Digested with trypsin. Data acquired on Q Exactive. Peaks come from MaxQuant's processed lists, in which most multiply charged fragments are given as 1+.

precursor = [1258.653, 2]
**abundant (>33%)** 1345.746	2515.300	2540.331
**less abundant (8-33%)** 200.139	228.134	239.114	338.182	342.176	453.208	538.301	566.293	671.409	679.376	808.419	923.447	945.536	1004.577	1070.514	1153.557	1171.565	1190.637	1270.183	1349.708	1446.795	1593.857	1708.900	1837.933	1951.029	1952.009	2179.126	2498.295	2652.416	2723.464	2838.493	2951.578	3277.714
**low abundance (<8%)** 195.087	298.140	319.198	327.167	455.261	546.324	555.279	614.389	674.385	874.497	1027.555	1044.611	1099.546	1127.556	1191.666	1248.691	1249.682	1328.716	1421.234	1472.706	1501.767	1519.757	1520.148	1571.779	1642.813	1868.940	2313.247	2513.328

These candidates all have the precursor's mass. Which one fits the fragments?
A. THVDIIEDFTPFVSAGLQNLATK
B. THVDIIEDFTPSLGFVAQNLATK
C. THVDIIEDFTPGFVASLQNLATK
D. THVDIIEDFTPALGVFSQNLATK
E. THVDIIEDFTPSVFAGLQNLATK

Result: C, THVDIIEDFTPGFVASLQNLATK.

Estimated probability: 0.99
Marked peaks:
200.139  NL-CO internal
228.134  NL internal
239.114  b2
319.198  y3
338.182  b3
453.208  b4
538.301  a5
546.324  y5
566.293  b5
674.385  y6
679.376  b6
808.419  b7
874.497  y8
923.447  b8
945.536  y9
1044.611  y10
1070.514  b9
1153.557  b10-H2O
1171.565  b10
1191.666  y11
1248.691  y12
1328.716  y13-NH3
1345.746  y13
1446.795  y14
1472.706  b13
1571.779  b14
1593.857  y15
1642.813  b15
1708.900  y16
1837.933  y17
1951.029  y18
2179.126  y20